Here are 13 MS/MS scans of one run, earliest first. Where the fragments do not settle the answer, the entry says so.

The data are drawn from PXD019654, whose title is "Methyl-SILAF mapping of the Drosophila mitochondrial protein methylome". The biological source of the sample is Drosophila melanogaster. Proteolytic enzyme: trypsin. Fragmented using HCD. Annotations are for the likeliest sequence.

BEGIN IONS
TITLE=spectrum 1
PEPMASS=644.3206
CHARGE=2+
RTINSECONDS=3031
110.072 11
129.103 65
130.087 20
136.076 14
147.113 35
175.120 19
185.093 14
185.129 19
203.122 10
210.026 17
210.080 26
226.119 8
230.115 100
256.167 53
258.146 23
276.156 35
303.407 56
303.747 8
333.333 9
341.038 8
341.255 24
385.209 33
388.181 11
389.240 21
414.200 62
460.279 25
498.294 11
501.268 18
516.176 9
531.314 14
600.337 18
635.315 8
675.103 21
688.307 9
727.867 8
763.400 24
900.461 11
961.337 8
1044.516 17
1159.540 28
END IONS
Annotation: 147.113 (y1 +K); 501.268 (y5); 600.337 (y6 +V); 763.400 (y7 +Y); 1044.516 (y10 +GSH); 1159.540 (y11 +D); 388.181 (b4); 688.307 (b6 +HY); 900.461 (b8 +VI); 129.103 (y1-18); 130.087 (y1-17); 226.119 (b2-18); 635.315 (p-18^2+); 110.072 (H immonium); 136.076 (Y immonium)
Candidates: {"KDGSHYVIN[Ammonia-loss]GSK": "fair, 70%"}

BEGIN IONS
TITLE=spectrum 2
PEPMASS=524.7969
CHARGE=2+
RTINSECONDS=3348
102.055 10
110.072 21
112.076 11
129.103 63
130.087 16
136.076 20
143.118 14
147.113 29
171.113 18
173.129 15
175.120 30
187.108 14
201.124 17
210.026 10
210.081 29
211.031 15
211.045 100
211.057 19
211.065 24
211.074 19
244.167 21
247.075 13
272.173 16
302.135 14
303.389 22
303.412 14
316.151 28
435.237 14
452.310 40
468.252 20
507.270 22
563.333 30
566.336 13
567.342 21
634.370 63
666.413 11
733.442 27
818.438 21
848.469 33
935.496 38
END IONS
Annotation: 175.120 (y1 +R); 272.173 (y2 +P); 435.237 (y3 +Y); 563.333 (y4 +K); 634.370 (y5 +A); 733.442 (y6 +V); 848.469 (y7 +D); 935.496 (y8 +S); 468.252 (y8^2+); 201.124 (b2 +IS); 316.151 (b3 +D); 173.129 (a2); 302.135 (int. SDV); 136.076 (Y immonium)
Candidates: {"ISDVAKYPR": "firm, 99%"}
Calculated mass: 1047.5713 Da; Error: +7.6 ppm

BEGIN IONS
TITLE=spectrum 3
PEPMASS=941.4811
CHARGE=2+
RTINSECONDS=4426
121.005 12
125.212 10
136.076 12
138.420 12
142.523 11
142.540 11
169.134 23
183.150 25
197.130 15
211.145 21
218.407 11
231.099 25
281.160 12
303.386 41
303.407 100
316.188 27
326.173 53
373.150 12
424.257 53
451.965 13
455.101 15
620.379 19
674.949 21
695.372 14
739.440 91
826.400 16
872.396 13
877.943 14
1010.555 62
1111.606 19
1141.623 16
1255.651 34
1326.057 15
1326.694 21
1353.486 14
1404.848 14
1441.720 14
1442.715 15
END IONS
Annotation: 316.188 (y3 +PVT); 739.440 (y7); 1010.555 (y10 +PSS); 1111.606 (y11 +T); 1255.651 (y13 +GS); 1326.694 (y14 +A); 1441.720 (y15 +D); 231.099 (b2 +TE); 872.396 (b9); 326.173 (int. PLD); 424.257 (int. PPTK); 620.379 (int. PPTKPV); 1442.715 (y15 isotope)
Candidates: {"TEPLDAGSTPSSPPTKPVT": "good, 90%"}
Calculated mass: 1880.9367 Da; Error: +5.8 ppm

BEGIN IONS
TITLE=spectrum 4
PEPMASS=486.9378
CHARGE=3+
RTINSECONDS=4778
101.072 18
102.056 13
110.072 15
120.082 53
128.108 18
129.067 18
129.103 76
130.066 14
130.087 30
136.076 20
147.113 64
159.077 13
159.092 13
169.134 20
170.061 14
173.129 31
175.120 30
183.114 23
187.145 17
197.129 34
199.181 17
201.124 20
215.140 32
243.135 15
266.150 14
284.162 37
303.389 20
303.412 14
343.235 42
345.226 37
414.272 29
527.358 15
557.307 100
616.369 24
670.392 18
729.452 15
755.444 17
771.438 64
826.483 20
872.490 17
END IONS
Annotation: 147.113 (y1 +K); 343.235 (y3 +PV); 414.272 (y4 +A); 527.358 (y5 +I); 129.103 (y1-18); 130.087 (y1-17); 101.072 (Q immonium); 102.056 (E immonium); 120.082 (F immonium)
Candidates: {"ANKVFQDEIAPVK": "good, 90%"}
Calculated mass: 1457.7878 Da; Error: +2.6 ppm

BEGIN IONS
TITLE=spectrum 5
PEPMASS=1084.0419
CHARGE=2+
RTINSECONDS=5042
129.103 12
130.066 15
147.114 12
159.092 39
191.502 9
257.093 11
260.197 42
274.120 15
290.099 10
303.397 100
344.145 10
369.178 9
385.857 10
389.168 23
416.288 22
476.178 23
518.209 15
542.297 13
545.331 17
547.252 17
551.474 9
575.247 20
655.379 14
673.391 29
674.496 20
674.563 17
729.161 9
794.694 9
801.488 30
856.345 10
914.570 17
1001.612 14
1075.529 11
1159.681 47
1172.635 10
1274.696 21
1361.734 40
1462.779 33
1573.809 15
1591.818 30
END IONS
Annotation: 147.114 (y1 +K); 260.197 (y2 +L); 416.288 (y4 +GV); 545.331 (y5 +E); 673.391 (y6 +Q); 801.488 (y7 +K); 914.570 (y8 +I); 1159.681 (y11 +GTS); 1274.696 (y12 +D); 1361.734 (y13 +S); 1462.779 (y14 +T); 1591.818 (y15 +E); 274.120 (b2 +WS); 476.178 (b4 +SD); 575.247 (b5 +V); 129.103 (y1-18); 655.379 (y6-18); 1573.809 (y15-18); 547.252 (a5); 290.099 (int. SSD); 344.145 (int. DVE); 389.168 (int. SSDV); 159.092 (W immonium)
Candidates: {"WSSDVETSDGTSIKQEGVLK isolated at M+1": "firm, 99%"}
Calculated mass: 2165.0488 Da

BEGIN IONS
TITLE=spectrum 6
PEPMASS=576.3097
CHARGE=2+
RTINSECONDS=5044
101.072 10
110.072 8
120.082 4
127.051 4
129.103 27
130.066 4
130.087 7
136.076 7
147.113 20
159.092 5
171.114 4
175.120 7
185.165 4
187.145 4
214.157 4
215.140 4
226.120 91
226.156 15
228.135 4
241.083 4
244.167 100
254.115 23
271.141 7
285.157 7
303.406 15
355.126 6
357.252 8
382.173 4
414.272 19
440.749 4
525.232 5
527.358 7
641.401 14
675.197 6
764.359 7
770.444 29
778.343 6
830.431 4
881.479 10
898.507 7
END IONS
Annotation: 147.113 (y1 +K); 244.167 (y2 +P); 357.252 (y3 +L); 414.272 (y4 +G); 527.358 (y5 +L); 641.401 (y6 +N); 770.444 (y7 +E); 898.507 (y8 +Q); 254.115 (b3 +N[Ammonia-loss]GV); 382.173 (b4 +Q); 129.103 (y1-18); 130.087 (y1-17); 226.156 (y2-18); 881.479 (y8-17); 440.749 (y8-18^2+); 778.343 (b8-17); 127.051 (a2); 226.120 (a3); 171.114 (int. LG); 228.135 (int. VQ); 285.157 (int. GVQ); 101.072 (Q immonium)
Candidates: {"N[Ammonia-loss]GVQENLGLPK": "fair, 70%"}

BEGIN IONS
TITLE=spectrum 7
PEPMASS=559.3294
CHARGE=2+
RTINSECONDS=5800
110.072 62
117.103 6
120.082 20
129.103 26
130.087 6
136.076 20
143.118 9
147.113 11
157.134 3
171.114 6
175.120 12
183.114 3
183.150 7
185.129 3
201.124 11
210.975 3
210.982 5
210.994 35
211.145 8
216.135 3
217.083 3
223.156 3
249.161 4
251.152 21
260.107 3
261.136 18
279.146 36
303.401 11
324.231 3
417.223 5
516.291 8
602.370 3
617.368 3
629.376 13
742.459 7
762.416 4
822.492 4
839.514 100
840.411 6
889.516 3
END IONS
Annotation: 175.120 (y1 +R); 417.223 (y4 +GNA); 516.291 (y5 +V); 629.376 (y6 +I); 742.459 (y7 +L); 839.514 (y8 +P); 279.146 (b2 +[Formyl]-LH); 602.370 (b5 +PLI); 822.492 (y8-17); 261.136 (b2-18); 251.152 (a2); 183.150 (int. PL-28); 211.145 (int. PL); 324.231 (int. PLI); 110.072 (H immonium)
Candidates: {"[Formyl]-LHPLIVGNAR": "fair, 80%"}

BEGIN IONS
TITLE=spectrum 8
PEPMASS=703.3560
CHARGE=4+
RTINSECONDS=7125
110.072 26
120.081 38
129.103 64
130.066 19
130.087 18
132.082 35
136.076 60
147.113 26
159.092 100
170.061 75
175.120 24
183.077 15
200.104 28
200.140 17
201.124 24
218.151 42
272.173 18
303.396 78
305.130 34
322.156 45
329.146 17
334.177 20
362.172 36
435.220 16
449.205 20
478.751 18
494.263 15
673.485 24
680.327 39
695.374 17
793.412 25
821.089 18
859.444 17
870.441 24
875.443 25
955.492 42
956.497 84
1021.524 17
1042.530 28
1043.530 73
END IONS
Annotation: 147.113 (y1 +K); 218.151 (y2 +A); 494.263 (y4 +FE); 680.327 (y6 +GE); 793.412 (y7 +L); 1021.524 (y9 +EV); 129.103 (y1-18); 130.087 (y1-17); 200.140 (y2-18); 201.124 (y2-17); 322.156 (a2); 110.072 (H immonium); 120.081 (F immonium); 136.076 (Y immonium); 159.092 (W immonium)
Candidates: {"WYETVREELGPHYKEVLGEFEAK isolated at M+1": "good, 90%"}
Calculated mass: 2808.3759 Da

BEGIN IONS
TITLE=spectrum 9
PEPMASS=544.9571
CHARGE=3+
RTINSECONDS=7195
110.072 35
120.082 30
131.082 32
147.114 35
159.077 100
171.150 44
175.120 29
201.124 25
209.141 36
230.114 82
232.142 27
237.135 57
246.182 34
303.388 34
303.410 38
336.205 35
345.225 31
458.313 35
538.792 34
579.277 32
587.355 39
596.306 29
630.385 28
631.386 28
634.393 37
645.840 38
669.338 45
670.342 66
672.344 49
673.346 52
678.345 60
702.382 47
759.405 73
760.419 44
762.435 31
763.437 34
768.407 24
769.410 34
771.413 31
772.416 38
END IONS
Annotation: 175.120 (y1 +R); 232.142 (y2 +G); 345.225 (y3 +L); 458.313 (y4 +L); 587.355 (y5 +E); 702.382 (y6 +D); 759.405 (y7 +G); 596.306 (y11^2+); 645.840 (y12^2+ +V); 159.077 (b2 +TG); 230.114 (b3 +A); 579.277 (b6 +IVD[Cation:Na]); 678.345 (b7 +V); 131.082 (a2)
Candidates: {"TGAIVDVPVGDELLGR plus a sodium ion in place of a proton (+21.982 Da), site not determined": "good, 90%"}

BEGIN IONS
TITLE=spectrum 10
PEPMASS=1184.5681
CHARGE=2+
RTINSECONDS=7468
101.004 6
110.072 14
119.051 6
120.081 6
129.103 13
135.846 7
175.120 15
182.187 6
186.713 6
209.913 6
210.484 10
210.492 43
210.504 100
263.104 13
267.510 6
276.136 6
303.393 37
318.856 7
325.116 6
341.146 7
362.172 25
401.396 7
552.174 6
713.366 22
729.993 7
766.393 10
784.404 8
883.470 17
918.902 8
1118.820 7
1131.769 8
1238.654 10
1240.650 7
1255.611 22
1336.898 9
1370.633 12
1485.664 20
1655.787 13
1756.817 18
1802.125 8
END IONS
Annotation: 175.120 (y1 +R); 1255.611 (y11); 1370.633 (y12 +D); 1485.664 (y13 +N[Deamidated]); 1655.787 (y15 +AV); 1756.817 (y16 +T); 263.104 (b2 +DF); 362.172 (b3 +V); 713.366 (b6 +LHT); 784.404 (b7 +A); 883.470 (b8 +V); 766.393 (b7-18); 110.072 (H immonium); 120.081 (F immonium)
Candidates: {"DFVLHTAVN[Deamidated]DGQEFSGSIFQR": "good, 90%"}
Calculated mass: 2367.1131 Da; Error: +3.6 ppm

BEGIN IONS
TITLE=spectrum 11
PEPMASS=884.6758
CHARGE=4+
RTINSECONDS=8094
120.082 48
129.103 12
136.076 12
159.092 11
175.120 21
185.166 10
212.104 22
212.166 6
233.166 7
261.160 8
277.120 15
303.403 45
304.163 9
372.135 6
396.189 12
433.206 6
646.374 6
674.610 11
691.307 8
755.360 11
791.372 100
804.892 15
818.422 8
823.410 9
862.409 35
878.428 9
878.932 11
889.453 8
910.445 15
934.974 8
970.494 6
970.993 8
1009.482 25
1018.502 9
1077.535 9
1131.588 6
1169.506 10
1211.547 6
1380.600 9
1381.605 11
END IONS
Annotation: 175.120 (y1 +R); 304.163 (y2 +E); 433.206 (y3 +E); 791.372 (y6 +PNF); 396.189 (y6^2+); 862.409 (y7 +A); 1009.482 (y8 +F); 1169.506 (y9 +C[Carbamidomethyl]); 1380.600 (y11 +PN); 1211.547 (b12); 755.360 (b15^2+ +LGQ); 804.892 (b16^2+ +V); 878.428 (b17^2+ +F); 934.974 (b18^2+ +I); 970.494 (b19^2+ +A); 1077.535 (b21^2+ +VD); 212.104 (int. PN); 233.166 (int. FI-28); 261.160 (int. FI); 277.120 (int. FE); 372.135 (int. PNC[Carbamidomethyl]); 120.082 (F immonium); 159.092 (W immonium); 878.932 (b17^2+ isotope); 970.993 (b19^2+ isotope); 1381.605 (y11 isotope)
Candidates: {"KWTHAGADSAADLGQVFIAVDPNC[Carbamidomethyl]FAPNFEER isolated at M+2": "good, 85%"}
Calculated mass: 3532.6470 Da

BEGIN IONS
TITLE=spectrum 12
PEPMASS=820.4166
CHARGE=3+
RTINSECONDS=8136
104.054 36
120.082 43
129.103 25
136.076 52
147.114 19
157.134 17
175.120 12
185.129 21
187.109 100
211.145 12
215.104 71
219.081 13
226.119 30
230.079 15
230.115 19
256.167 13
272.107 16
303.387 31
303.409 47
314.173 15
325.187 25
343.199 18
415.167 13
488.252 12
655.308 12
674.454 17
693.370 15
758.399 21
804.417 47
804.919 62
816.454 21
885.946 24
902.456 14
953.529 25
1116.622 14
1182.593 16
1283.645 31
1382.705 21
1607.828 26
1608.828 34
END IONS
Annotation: 147.114 (y1 +K); 693.370 (y5); 953.529 (y7 +FL); 1182.593 (y9 +ND); 1283.645 (y10 +T); 1382.705 (y11 +V); 1607.828 (y13 +PQ); 804.417 (y13^2+); 885.946 (y14^2+ +Y); 215.104 (b2 +DV); 129.103 (y1-18); 415.167 (b4-18); 187.109 (a2); 157.134 (int. AL-28); 185.129 (int. AL); 219.081 (int. MS); 226.119 (int. PQ); 230.079 (int. ND); 230.115 (int. SAA); 256.167 (int. AAL); 325.187 (int. PQV); 343.199 (int. SAAL); 488.252 (int. YPQV); 655.308 (int. PQVTND); 104.054 (M immonium); 120.082 (F immonium); 136.076 (Y immonium); 804.919 (y13^2+ isotope); 1608.828 (y13 isotope)
Candidates: {"DVMSAALYPQVTNDFLNFREK isolated at M+1": "good, 90%"}
Calculated mass: 2457.1998 Da

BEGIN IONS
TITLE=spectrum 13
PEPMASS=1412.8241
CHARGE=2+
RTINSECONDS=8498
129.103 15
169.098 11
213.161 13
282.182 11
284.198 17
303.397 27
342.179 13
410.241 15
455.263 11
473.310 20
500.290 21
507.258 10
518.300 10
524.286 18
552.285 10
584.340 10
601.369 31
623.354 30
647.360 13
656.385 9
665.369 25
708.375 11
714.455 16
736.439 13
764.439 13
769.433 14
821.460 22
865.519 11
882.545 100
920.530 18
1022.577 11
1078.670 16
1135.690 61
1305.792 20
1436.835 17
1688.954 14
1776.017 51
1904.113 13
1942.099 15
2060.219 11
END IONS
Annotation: 473.310 (y4); 601.369 (y5 +Q); 714.455 (y6 +I); 882.545 (y8 +PA); 1078.670 (y10 +PV); 1135.690 (y11 +G); 1305.792 (y13 +GI); 1436.835 (y14 +M); 1776.017 (y17 +PEI); 1904.113 (y18 +K); 2060.219 (y20 +GV); 213.161 (b2 +LV); 284.198 (b3 +A); 518.300 (b5 +FS); 665.369 (b6 +F); 764.439 (b7 +V); 821.460 (b8 +G); 920.530 (b9 +V); 1688.954 (b16); 1942.099 (b19 +GPV); 129.103 (y1-18); 584.340 (y5-17); 865.519 (y8-17); 500.290 (b5-18); 647.360 (b6-18); 736.439 (a7); 169.098 (int. PA); 282.182 (int. PAI); 342.179 (int. QNV); 410.241 (int. PAIQ); 455.263 (int. IQNV); 524.286 (int. PAIQN); 623.354 (int. PAIQNV)
Candidates: {"LVAFSFVGVKPEIMGIGPVPAIQNVLK isolated at M+1": "firm, 99%"}
Calculated mass: 2822.6132 Da